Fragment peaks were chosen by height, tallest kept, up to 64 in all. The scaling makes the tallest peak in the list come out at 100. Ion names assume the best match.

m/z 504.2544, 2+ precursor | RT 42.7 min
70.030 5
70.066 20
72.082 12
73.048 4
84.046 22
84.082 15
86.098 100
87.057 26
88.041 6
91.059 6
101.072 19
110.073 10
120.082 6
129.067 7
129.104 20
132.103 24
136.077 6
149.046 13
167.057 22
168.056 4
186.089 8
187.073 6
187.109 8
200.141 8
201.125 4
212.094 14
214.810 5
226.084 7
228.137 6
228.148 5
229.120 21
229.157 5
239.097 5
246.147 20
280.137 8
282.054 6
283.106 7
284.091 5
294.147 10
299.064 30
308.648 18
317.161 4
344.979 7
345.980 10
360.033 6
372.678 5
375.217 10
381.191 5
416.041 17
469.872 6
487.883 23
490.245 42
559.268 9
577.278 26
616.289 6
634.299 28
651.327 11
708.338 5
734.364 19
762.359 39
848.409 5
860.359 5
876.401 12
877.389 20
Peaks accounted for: 84.046 (immonium Q-NH3), 86.098 (immonium L/I), 87.057 (immonium N), 88.041 (immonium D), 101.072 (immonium Q), 120.082 (immonium F), 132.103 (y1), 186.089 (int(GQ)), 228.137 (y2-H2O), 228.148 (b2), 229.120 (y2-NH3), 246.147 (y2), 280.137 (b5-H2O²⁺), 308.648 (b6-H2O²⁺), 372.678 (b7-H2O²⁺), 375.217 (b3), 490.245 (b4), 559.268 (b5-H2O), 577.278 (b5), 616.289 (b6-H2O), 634.299 (b6), 734.364 (a7), 762.359 (b7), 848.409 (a8), 876.401 (b8)
Candidate: RAFDSGQNL 99%
Modified residues: none
Molecular formula: C42H66N14O15
Calculated mass: 1006.4832 Da
Mass error: +10.9 ppm
Explained intensity: 56%
Bonds covered: 7 of 8
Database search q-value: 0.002
Protein: Eukaryotic elongation factor 2 kinase (EEF2K, O00418)
Residues: 618-626
Precursor neutral mass: 1006.494 Da
Order not shown by the fragments: R1-A2

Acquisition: The specimen is from Homo sapiens. Experimental condition: strain: HAP1; material: cultured cells; extract: HLA class I immunopeptides (W6/32 immunoprecipitation). The analysis was done without digesting the sample with a protease. Peptides were fragmented with HCD and the spectra were recorded on Q Exactive HF.